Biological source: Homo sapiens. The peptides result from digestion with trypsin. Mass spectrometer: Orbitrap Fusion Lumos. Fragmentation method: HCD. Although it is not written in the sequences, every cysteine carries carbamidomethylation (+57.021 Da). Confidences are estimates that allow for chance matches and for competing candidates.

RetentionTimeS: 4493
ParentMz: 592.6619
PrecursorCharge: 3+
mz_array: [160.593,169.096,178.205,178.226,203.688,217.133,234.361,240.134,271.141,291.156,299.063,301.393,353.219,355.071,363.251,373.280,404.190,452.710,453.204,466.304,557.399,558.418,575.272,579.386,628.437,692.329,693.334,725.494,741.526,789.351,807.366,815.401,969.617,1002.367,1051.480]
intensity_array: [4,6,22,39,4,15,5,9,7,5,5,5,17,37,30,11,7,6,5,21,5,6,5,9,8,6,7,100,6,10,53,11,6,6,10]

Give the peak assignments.
- 373.280: y3
- 557.399: y5
- 628.437: y6
- 725.494: y7
- 363.251: y7(2+)
- 969.617: y9
- 692.329: b5
- 807.366: b6
- 404.190: b6(2+)
- 452.710: b7(2+)
- 1051.480: b8
- 789.351: b6-H2O
- 693.334: b12-H2O(2+)
- 169.096: int PA
- 240.134: int PAA
- 353.219: int PAAI
- 466.304: int PAAII
- 579.386: int PAAIIL

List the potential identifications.
YK(+114.04)ASQDPFPAAIILK
Posterior probability: 99%

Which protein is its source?
Lymphokine-activated killer T-cell-originated protein kinase (PBK, Q96KB5), residues 131 to 145.